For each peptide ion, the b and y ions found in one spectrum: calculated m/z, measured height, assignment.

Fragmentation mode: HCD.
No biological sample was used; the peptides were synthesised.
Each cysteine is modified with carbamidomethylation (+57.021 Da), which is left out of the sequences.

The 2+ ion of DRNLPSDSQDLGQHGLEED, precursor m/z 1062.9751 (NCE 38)
m/z 134.045, Int. 0.04 = y1
m/z 272.135, Int. 0.14 = b2
m/z 386.178, Int. 0.29 = b3
m/z 499.262, Int. 0.46 = b4
m/z 564.749, Int. 0.08 = b10++
m/z 621.291, Int. 0.03 = b11++
m/z 649.802, Int. 0.04 = b12++
m/z 683.347, Int. 0.21 = b6
m/z 699.294, Int. 0.38 = y6
m/z 782.361, Int. 0.11 = b14++
m/z 798.374, Int. 0.93 = b7
m/z 810.872, Int. 0.35 = b15++
m/z 867.414, Int. 0.06 = b16++
m/z 884.374, Int. 0.06 = y8
m/z 885.406, Int. 0.08 = b8
m/z 931.935, Int. 0.03 = b17++
m/z 996.456, Int. 0.05 = b18++
m/z 997.458, Int. 0.06 = y9
m/z 1013.465, Int. 0.28 = b9
m/z 1128.492, Int. 1.00 = b10
m/z 1241.576, Int. 0.13 = b11
m/z 1298.597, Int. 0.27 = b12
m/z 1327.576, Int. 0.03 = y12
m/z 1426.656, Int. 0.46 = b13

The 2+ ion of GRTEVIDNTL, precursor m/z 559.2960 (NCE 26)
m/z 132.102, Int. 0.19 = y1
m/z 214.130, Int. 0.02 = b2
m/z 233.150, Int. 0.35 = y2
m/z 272.148, Int. 0.01 = b5++
m/z 328.690, Int. 0.03 = b6++
m/z 347.193, Int. 0.14 = y3
m/z 386.203, Int. 0.07 = b7++
m/z 443.225, Int. 0.10 = b8++
m/z 444.220, Int. 0.33 = b4
m/z 462.219, Int. 0.09 = y4
m/z 493.749, Int. 0.89 = b9++
m/z 543.289, Int. 0.56 = b5
m/z 575.304, Int. 0.05 = y5
m/z 656.373, Int. 1.00 = b6
m/z 771.400, Int. 0.65 = b7
m/z 885.442, Int. 0.86 = b8
m/z 986.490, Int. 0.35 = b9

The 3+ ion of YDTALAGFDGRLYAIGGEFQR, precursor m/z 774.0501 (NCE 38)
m/z 175.119, Int. 0.40 = y1
m/z 279.098, Int. 0.61 = b2
m/z 303.178, Int. 0.06 = y2
m/z 380.145, Int. 0.28 = b3
m/z 450.246, Int. 0.24 = y3
m/z 451.182, Int. 0.05 = b4
m/z 564.266, Int. 0.02 = b5
m/z 579.289, Int. 0.02 = y4
m/z 636.310, Int. 0.09 = y5
m/z 683.865, Int. 1.00 = y12++
m/z 693.331, Int. 0.47 = y6
m/z 741.378, Int. 0.07 = y13++
m/z 806.416, Int. 0.22 = y7
m/z 814.913, Int. 0.05 = y14++
m/z 843.423, Int. 0.45 = y15++
m/z 877.453, Int. 0.27 = y8
m/z 878.942, Int. 0.62 = y16++
m/z 935.484, Int. 0.30 = y17++
m/z 971.003, Int. 0.11 = y18++
m/z 1021.526, Int. 0.11 = y19++
m/z 1040.516, Int. 0.24 = y9
m/z 1079.040, Int. 0.06 = y20++
m/z 1153.600, Int. 0.21 = y10
m/z 1280.627, Int. 0.03 = b12

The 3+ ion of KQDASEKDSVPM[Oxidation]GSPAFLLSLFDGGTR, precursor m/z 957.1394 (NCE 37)
m/z 175.119, Int. 0.14 = y1
m/z 257.161, Int. 0.05 = b2
m/z 333.188, Int. 0.03 = y3
m/z 372.188, Int. 0.09 = b3
m/z 390.210, Int. 1.00 = y4
m/z 443.225, Int. 0.06 = b4
m/z 451.714, Int. 0.02 = b8++
m/z 495.230, Int. 0.01 = b9++
m/z 505.237, Int. 0.09 = y5
m/z 530.257, Int. 0.04 = b5
m/z 544.765, Int. 0.01 = b10++
m/z 652.305, Int. 0.22 = y6
m/z 659.299, Int. 0.10 = b6
m/z 666.809, Int. 0.01 = b12++
m/z 738.835, Int. 0.02 = b14++
m/z 765.389, Int. 0.19 = y7
m/z 787.394, Int. 0.06 = b7
m/z 822.880, Int. 0.02 = b16++
m/z 852.421, Int. 0.59 = y8
m/z 891.448, Int. 0.02 = y17++
m/z 896.415, Int. 0.02 = b17++
m/z 902.421, Int. 0.07 = b8
m/z 965.505, Int. 0.49 = y9
m/z 989.453, Int. 0.06 = b9
m/z 1078.589, Int. 0.32 = y10
m/z 1088.522, Int. 0.22 = b10
m/z 1185.575, Int. 0.01 = b11
m/z 1225.658, Int. 0.26 = y11
m/z 1296.695, Int. 0.09 = y12
m/z 1393.747, Int. 0.48 = y13
m/z 1480.779, Int. 0.03 = y14
m/z 1537.801, Int. 0.09 = y15
m/z 1781.889, Int. 0.02 = y17

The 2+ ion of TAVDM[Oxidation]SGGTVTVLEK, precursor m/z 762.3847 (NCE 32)
m/z 147.113, Int. 0.18 = y1
m/z 173.092, Int. 1.00 = b2
m/z 272.160, Int. 0.15 = b3
m/z 276.155, Int. 0.21 = y2
m/z 387.187, Int. 0.16 = b4
m/z 389.239, Int. 0.41 = y3
m/z 488.308, Int. 0.17 = y4
m/z 534.223, Int. 0.04 = b5
m/z 569.295, Int. 0.07 = y11++
m/z 589.356, Int. 0.31 = y5
m/z 621.255, Int. 0.02 = b6
m/z 626.808, Int. 0.06 = y12++
m/z 676.342, Int. 0.03 = y13++
m/z 688.424, Int. 0.11 = y6
m/z 735.298, Int. 0.01 = b8
m/z 789.472, Int. 0.07 = y7
m/z 836.345, Int. 0.02 = b9
m/z 846.493, Int. 0.15 = y8
m/z 903.515, Int. 0.40 = y9
m/z 935.414, Int. 0.01 = b10
m/z 990.547, Int. 0.53 = y10
m/z 1137.582, Int. 0.12 = y11
m/z 1252.609, Int. 0.28 = y12
m/z 1351.677, Int. 0.04 = y13

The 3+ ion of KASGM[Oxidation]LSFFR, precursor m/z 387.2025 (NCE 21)
m/z 175.119, Int. 0.06 = y1
m/z 200.139, Int. 0.01 = b2
m/z 235.132, Int. 0.06 = y3++
m/z 246.118, Int. 0.23 = b5++
m/z 278.648, Int. 0.07 = y4++
m/z 302.660, Int. 0.03 = b6++
m/z 322.187, Int. 0.26 = y2
m/z 335.190, Int. 0.04 = y5++
m/z 344.193, Int. 0.28 = b4
m/z 346.176, Int. 0.22 = b7++
m/z 469.256, Int. 1.00 = y3
m/z 491.228, Int. 0.63 = b5
m/z 556.288, Int. 0.83 = y4
m/z 604.312, Int. 0.23 = b6
m/z 669.372, Int. 0.24 = y5
m/z 691.344, Int. 0.04 = b7

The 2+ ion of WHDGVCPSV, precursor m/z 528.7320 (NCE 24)
m/z 118.086, Int. 0.11 = y1
m/z 205.118, Int. 0.06 = y2
m/z 302.171, Int. 0.77 = y3
m/z 324.146, Int. 0.09 = b2
m/z 378.150, Int. 0.09 = b6++
m/z 426.677, Int. 0.06 = b7++
m/z 462.202, Int. 0.20 = y4
m/z 470.193, Int. 0.25 = b8++
m/z 595.262, Int. 0.23 = b5
m/z 755.293, Int. 1.00 = b6
m/z 939.378, Int. 0.11 = b8

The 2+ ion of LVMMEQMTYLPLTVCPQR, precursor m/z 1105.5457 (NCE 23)
m/z 175.119, Int. 0.01 = y1
m/z 213.160, Int. 0.01 = b2
m/z 344.200, Int. 0.04 = b3
m/z 400.230, Int. 0.12 = y3
m/z 475.241, Int. 0.02 = b4
m/z 560.261, Int. 0.28 = y4
m/z 604.283, Int. 0.05 = b5
m/z 659.329, Int. 0.05 = y5
m/z 732.342, Int. 0.08 = b6
m/z 760.377, Int. 0.10 = y6
m/z 863.382, Int. 0.12 = b7
m/z 933.949, Int. 0.01 = y15++
m/z 964.430, Int. 0.09 = b8
m/z 970.514, Int. 1.00 = y8
m/z 999.469, Int. 0.04 = y16++
m/z 1083.598, Int. 0.32 = y9
m/z 1127.493, Int. 0.16 = b9
m/z 1240.577, Int. 0.30 = b10
m/z 1246.661, Int. 0.14 = y10
m/z 1347.709, Int. 0.13 = y11
m/z 1450.714, Int. 0.01 = b12
m/z 1478.749, Int. 0.05 = y12
m/z 1606.808, Int. 0.02 = y13

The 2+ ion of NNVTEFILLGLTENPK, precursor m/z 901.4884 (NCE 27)
m/z 229.093, Int. 0.78 = b2
m/z 244.166, Int. 0.29 = y2
m/z 328.162, Int. 0.46 = b3
m/z 358.208, Int. 0.15 = y3
m/z 487.251, Int. 0.09 = y4
m/z 588.299, Int. 0.23 = y5
m/z 701.383, Int. 0.14 = y6
m/z 705.320, Int. 0.11 = b6
m/z 758.404, Int. 1.00 = y7
m/z 818.404, Int. 0.16 = b7
m/z 871.488, Int. 0.52 = y8
m/z 931.488, Int. 0.12 = b8
m/z 984.572, Int. 0.73 = y9
m/z 1097.656, Int. 0.40 = y10
m/z 1244.725, Int. 0.46 = y11
m/z 1373.767, Int. 0.32 = y12
m/z 1474.815, Int. 0.58 = y13
m/z 1573.884, Int. 0.09 = y14

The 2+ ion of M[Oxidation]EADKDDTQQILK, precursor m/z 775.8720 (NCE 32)
m/z 147.113, Int. 0.59 = y1
m/z 260.197, Int. 1.00 = y2
m/z 277.085, Int. 0.63 = b2
m/z 348.122, Int. 0.48 = b3
m/z 373.281, Int. 0.32 = y3
m/z 461.677, Int. 0.04 = b8++
m/z 463.149, Int. 0.30 = b4
m/z 501.340, Int. 0.17 = y4
m/z 525.706, Int. 0.32 = b9++
m/z 544.801, Int. 0.16 = y9++
m/z 589.735, Int. 0.75 = b10++
m/z 591.244, Int. 0.06 = b5
m/z 602.314, Int. 0.12 = y10++
m/z 637.833, Int. 0.42 = y11++
m/z 646.277, Int. 0.14 = b11++
m/z 702.354, Int. 0.15 = y12++
m/z 706.271, Int. 0.10 = b6
m/z 730.446, Int. 0.25 = y6
m/z 821.298, Int. 0.15 = b7
m/z 845.473, Int. 0.27 = y7
m/z 922.346, Int. 0.10 = b8
m/z 960.500, Int. 0.62 = y8
m/z 1050.404, Int. 0.25 = b9
m/z 1088.595, Int. 0.31 = y9
m/z 1178.463, Int. 0.28 = b10
m/z 1203.622, Int. 0.33 = y10
m/z 1274.659, Int. 0.30 = y11
m/z 1291.547, Int. 0.12 = b11
m/z 1403.701, Int. 0.05 = y12

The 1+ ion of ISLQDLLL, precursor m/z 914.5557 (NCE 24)
m/z 201.123, Int. 0.01 = b2
m/z 245.186, Int. 0.02 = y2
m/z 314.207, Int. 0.02 = b3
m/z 442.266, Int. 0.13 = b4
m/z 557.293, Int. 0.44 = b5
m/z 601.356, Int. 0.06 = y5
m/z 670.377, Int. 1.00 = b6
m/z 714.440, Int. 0.07 = y6
m/z 783.461, Int. 0.75 = b7
m/z 801.472, Int. 0.02 = y7